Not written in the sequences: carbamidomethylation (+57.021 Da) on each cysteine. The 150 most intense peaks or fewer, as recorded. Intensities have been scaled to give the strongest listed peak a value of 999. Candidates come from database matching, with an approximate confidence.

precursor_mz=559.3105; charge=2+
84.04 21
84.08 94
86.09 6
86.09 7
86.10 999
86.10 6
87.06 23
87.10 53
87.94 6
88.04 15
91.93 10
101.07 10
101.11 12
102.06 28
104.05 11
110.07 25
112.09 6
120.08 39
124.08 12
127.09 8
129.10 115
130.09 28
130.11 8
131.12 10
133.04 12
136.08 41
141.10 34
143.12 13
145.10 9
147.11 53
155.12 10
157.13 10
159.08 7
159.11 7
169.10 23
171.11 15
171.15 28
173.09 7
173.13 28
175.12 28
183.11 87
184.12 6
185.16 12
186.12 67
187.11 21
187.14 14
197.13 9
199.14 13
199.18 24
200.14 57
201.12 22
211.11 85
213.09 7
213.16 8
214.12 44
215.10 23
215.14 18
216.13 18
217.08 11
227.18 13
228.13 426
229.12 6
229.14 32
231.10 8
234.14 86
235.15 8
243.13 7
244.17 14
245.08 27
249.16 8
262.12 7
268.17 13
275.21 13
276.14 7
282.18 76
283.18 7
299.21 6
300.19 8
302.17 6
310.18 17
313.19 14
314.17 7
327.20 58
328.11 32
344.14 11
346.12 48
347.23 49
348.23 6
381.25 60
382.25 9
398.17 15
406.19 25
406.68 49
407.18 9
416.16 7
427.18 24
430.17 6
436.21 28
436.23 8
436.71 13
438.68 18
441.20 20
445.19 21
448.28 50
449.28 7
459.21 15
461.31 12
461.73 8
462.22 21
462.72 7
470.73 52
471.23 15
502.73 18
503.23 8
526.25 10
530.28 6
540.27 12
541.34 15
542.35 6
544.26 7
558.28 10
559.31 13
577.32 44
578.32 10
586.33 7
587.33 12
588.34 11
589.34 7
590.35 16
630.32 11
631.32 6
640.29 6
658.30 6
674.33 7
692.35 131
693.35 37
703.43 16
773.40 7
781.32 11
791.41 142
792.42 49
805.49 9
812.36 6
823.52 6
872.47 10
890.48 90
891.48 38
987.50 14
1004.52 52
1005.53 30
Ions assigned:
147.11,y1
234.14,y2
347.23,y3
448.28,y4
577.32,y5
692.35,y6
791.41,y7
890.48,y8
1004.52,y9
228.13,b2
327.20,b3
129.10,y1-18
130.09,y1-17
216.13,y2-18
674.33,y6-18
773.40,y7-18
872.47,y8-18
987.50,y9-17
211.11,b2-17
310.18,b3-17
200.14,a2
299.21,a3
559.31,parent^2
171.15,int VV-28
173.13,int LS-28
183.11,int LS-18
186.12,int NV-28
187.11,int VD-28
187.14,int TL-28
197.13,int TL-18
199.14,int VV
201.12,int LS
213.09,int ET-18
214.12,int NV
215.10,int VD
215.14,int TL
217.08,int DE-28
231.10,int ET
245.08,int DE
302.17,int TLS
313.19,int NVV
314.17,int VVD
328.11,int DET-18
344.14,int VDE
346.12,int DET
445.19,int VDET
459.21,int DETL
84.04,E-18 immonium
84.08,K-17 immonium
86.10,L/I immonium
87.06,N immonium
88.04,D immonium
101.11,K immonium
102.06,E immonium
87.10,L/I immonium+i
130.11,y1-18+i
184.12,int LS-18+i
229.14,b2+i
235.15,y2+i
348.23,y3+i
449.28,y4+i
578.32,y5+i
693.35,y6+i
792.42,y7+i
891.48,y8+i
1005.53,y9+i
Plausible peptides:
- INVVDETLSK 99%
PTMs: none; Error: +3.4 ppm; Share of listed intensity explained: 75%; Backbone bonds with an ion: 9 of 9; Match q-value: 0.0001; Source protein: 4-hydroxythreonine-4-phosphate dehydrogenase (Cthe_0928, A3DDY3); Protein positions: 58-67; Organism: Acetivibrio thermocellus; Observed mass: 1116.606 Da

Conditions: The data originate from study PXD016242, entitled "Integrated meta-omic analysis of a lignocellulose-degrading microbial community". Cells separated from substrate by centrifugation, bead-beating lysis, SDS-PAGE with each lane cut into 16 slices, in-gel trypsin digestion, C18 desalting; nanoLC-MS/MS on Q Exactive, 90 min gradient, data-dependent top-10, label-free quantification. Sample details: organism: SEM1b microbial consortium (Ruminiclostridium thermocellum, Coprothermobacter proteolyticus, Methanothermobacter thermautotrophicus and others); material: cells from culture; medium: spruce cellulose medium; time: 13 h. Digestion of the proteins employed trypsin. Recorded with HCD fragmentation (instrument: Q Exactive).